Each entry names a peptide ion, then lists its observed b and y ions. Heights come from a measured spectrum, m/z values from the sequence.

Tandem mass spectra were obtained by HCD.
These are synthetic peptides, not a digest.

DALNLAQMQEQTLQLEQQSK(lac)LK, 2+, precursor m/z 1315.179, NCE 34
414.198|999 [b4] 527.282|853 [b5] 932.505|835 [y7] 547.345|689 [y4] 1045.589|685 [y8]
1173.647|628 [y9] 300.155|543 [b3] 803.462|492 [y6] 1286.731|379 [y10] 460.313|346 [y3]
598.320|338 [b6] 726.378|315 [b7] 675.404|281 [y5] 1644.880|251 [y13] 1515.838|212 [y12]
857.419|198 [b8] 1387.779|197 [y11] 260.197|180 [y2] 187.071|174 [b2] 147.113|101 [y1]

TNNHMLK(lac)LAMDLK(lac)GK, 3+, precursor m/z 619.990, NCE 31
632.361|999 [y5] 147.113|671 [y1] 763.402|654 [y6] 517.334|561 [y4] 330.141|493 [b3]
711.324|488 [b6] 911.440|394 [b7] 382.205|389 [y6(2+)] 834.439|341 [y7] 216.098|318 [b2]
456.224|295 [b7(2+)] 598.240|220 [b5] 204.134|215 [y2] 947.523|139 [y8] 467.200|132 [b4]
574.323|123 [y9(2+)] 1024.524|112 [b8] 878.958|72 [y14(2+)] 548.284|55 [b9(2+)] 512.766|46 [b8(2+)]
1147.639|41 [y9] 1260.723|18 [y10] 1391.764|15 [y11] 1454.713|11 [b12]

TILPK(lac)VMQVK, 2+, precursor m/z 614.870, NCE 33
901.518|999 [y7] 451.262|895 [y7(2+)] 215.139|803 [b2] 1014.602|311 [y8] 604.349|164 [y5]
507.804|150 [y8(2+)] 505.280|148 [y4] 147.113|137 [y1] 804.465|108 [y6] 328.223|58 [b3]
246.181|44 [y2] 374.240|35 [y3] 402.736|15 [y6(2+)]

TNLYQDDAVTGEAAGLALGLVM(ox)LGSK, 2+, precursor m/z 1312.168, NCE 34
329.182|999 [b3] 216.098|935 [b2] 820.460|419 [y8] 404.250|400 [y4] 650.354|321 [y6]
551.286|294 [y5] 291.166|281 [y3] 147.113|252 [y1] 1004.581|243 [y10]

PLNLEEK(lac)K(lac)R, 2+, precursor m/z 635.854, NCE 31
1060.563|999 [y7] 325.187|605 [b3] 211.144|590 [b2] 833.436|584 [y5] 946.520|379 [y6]
704.394|356 [y4] 1173.647|279 [y8] 175.119|222 [y1] 575.351|138 [y3] 438.271|103 [b4]
375.235|80 [y2] 567.314|38 [b5] 587.327|34 [y8(2+)] 896.472|28 [b7] 473.764|24 [y6(2+)]
696.356|20 [b6] 548.798|12 [b8(2+)] 417.222|8 [y5(2+)] 1096.589|2 [b8]

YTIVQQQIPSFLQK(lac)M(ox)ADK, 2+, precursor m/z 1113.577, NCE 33
1252.624|999 [y10] 265.118|218 [b2] 1365.708|208 [y11] 477.271|188 [b4] 680.328|183 [y5]
921.471|151 [y7] 378.202|142 [b3] 147.113|124 [y1] 480.212|114 [y4] 808.387|77 [y6]
605.329|75 [b5] 861.446|72 [b7] 1493.767|62 [y12] 1621.825|59 [y13]

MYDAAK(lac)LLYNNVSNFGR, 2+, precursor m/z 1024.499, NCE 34
1183.585|999 [y10] 1070.501|919 [y9] 1296.670|761 [y11] 907.438|423 [y8] 580.284|314 [y5]
410.138|309 [b3] 1496.786|282 [y12] 1567.823|174 [y13] 793.395|168 [y7] 175.119|151 [y1]
232.140|121 [y2] 552.212|116 [b5] 379.209|111 [y3] 493.252|100 [y4] 679.352|98 [y6]
295.111|93 [b2] 481.175|78 [b4] 1638.860|68 [y14] 752.328|63 [b6] 1753.887|60 [y15]
865.412|53 [b7] 978.496|18 [b8]

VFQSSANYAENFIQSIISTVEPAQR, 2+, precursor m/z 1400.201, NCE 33
471.267|999 [y4] 887.458|478 [y8] 1000.542|390 [y9] 600.310|303 [y5] 1328.717|273 [y12]
1200.658|258 [y11] 800.426|205 [y7] 175.119|178 [y1] 1441.801|153 [y13] 699.378|134 [y6]
1702.912|124 [y15] 1588.869|104 [y14] 1831.955|99 [y16] 1113.626|85 [y10] 375.203|77 [b3]
1902.992|75 [y17] 897.410|58 [b8] 303.178|52 [y2] 374.215|39 [y3] 247.144|39 [b2]
462.235|31 [b4] 1358.601|29 [b12] 620.304|23 [b6]

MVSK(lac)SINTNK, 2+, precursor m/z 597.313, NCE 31
963.511|999 [y8] 676.362|568 [y6] 231.116|527 [b2] 476.246|334 [y4] 261.156|234 [y2]
147.113|195 [y1] 438.743|144 [y7(2+)] 362.203|128 [y3] 1062.579|119 [y9] 318.148|103 [b3]
876.479|95 [y7] 482.259|57 [y8(2+)] 832.423|43 [b7] 605.296|36 [b5] 416.715|21 [b7(2+)]
531.793|20 [y9(2+)]

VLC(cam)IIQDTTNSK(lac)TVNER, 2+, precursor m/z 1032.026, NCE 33
1464.693|999 [y12] 1336.634|758 [y11] 1221.607|658 [y10] 1577.777|604 [y13] 618.321|365 [y5]
418.204|354 [y3] 213.160|306 [b2] 175.119|277 [y1] 1120.559|267 [y9] 1019.512|250 [y8]
905.469|239 [y7] 818.437|174 [y6] 517.273|149 [y4] 1690.861|108 [y14] 304.162|59 [y2]

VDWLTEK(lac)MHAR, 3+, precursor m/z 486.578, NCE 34
944.462|999 [y7] 944.472|999 [b7] 714.372|481 [y5] 843.414|438 [y6] 514.255|409 [y4]
514.266|409 [b4] 383.215|345 [y3] 472.735|317 [y7(2+)] 472.740|317 [b7(2+)] 1057.546|303 [y8]
175.119|210 [y1] 246.156|196 [y2] 215.103|190 [b2] 529.277|172 [y8(2+)] 357.689|132 [y5(2+)]
422.211|92 [y6(2+)] 401.182|62 [b3] 679.830|25 [y10(2+)] 192.111|22 [y3(2+)] 622.316|14 [y9(2+)]
257.631|12 [y4(2+)]

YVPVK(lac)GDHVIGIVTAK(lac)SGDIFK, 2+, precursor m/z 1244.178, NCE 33
294.181|999 [y2] 1307.721|759 [y12] 147.113|596 [y1] 263.139|552 [b2] 1420.805|473 [y13]
666.346|455 [y6] 407.265|388 [y3] 1137.615|309 [y10]

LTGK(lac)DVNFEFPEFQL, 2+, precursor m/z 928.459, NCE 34
633.324|999 [y5] 260.160|479 [y2] 407.229|374 [y3] 1076.526|311 [b9] 686.372|265 [b6]
780.393|254 [y6] 587.304|250 [b5] 947.483|211 [b8] 800.415|186 [b7] 472.277|175 [b4]
1223.594|155 [b10] 132.102|117 [y1] 215.139|115 [b2]